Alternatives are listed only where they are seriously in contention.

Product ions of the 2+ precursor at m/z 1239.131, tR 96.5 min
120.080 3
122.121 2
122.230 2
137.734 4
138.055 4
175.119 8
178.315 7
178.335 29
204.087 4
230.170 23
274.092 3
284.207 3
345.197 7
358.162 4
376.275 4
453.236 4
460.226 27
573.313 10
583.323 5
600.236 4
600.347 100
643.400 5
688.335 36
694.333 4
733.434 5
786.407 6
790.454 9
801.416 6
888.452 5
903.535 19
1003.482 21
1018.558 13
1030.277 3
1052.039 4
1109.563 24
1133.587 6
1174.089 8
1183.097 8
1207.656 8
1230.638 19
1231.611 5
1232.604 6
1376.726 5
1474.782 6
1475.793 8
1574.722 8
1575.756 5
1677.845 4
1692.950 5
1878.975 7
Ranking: {"[+229.1629]-DDIDLSDVELDDLGK[+229.1629]DEL": 0.99}
Modified residues: a TMT 6/10/11-plex tag on the N-terminus and a TMT 6/10/11-plex tag on K15
Theoretical neutral mass: 2476.2474 Da
Share of listed intensity explained: 48%
Bond coverage: 13 of 17
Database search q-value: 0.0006
From protein: Protein disulfide-isomerase A6 (PDIA6, Q15084)
Location: 423-440
Organism: Homo sapiens
Neutral mass: 2476.247 Da
Residues the ladder does not order: V8-E9, K15-L18
Interpreted peaks:
230.170,cleaved tag
345.197,b1
358.162,y3-H2O
460.226,b2
573.313,b3
643.400,int DLGK[+229.1629]
688.335,b4
733.434,y4
786.407,y12-H2O 2+
790.454,y5
801.416,b5
888.452,b6
903.535,y6
1003.482,b7
1018.558,y7
1133.587,y8
1230.638,precursor-NH3 2+
1231.611,b9
1232.604,b9 13C
1474.782,y11
1475.793,y11 13C
1574.722,b12

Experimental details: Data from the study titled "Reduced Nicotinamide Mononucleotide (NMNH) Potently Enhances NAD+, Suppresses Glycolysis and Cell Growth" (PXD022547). Material from Homo sapiens was analysed. The study tests whether reduced nicotinamide mononucleotide (NMNH) raises NAD+ and NADH more strongly than NMN and how it affects glycolysis, the TCA cycle and cell growth. Proteomics of human cultured cells treated with NMNH or control used TMT sixplex labelling, so each run holds a mix of conditions, apparently split into HPLC fractions. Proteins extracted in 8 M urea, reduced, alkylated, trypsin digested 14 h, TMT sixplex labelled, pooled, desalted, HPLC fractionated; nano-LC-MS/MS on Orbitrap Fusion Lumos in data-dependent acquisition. Recorded for this sample: material: cultured cells. The protease used was trypsin. Instrument used: Orbitrap Fusion Lumos. Fragmentation used: HCD.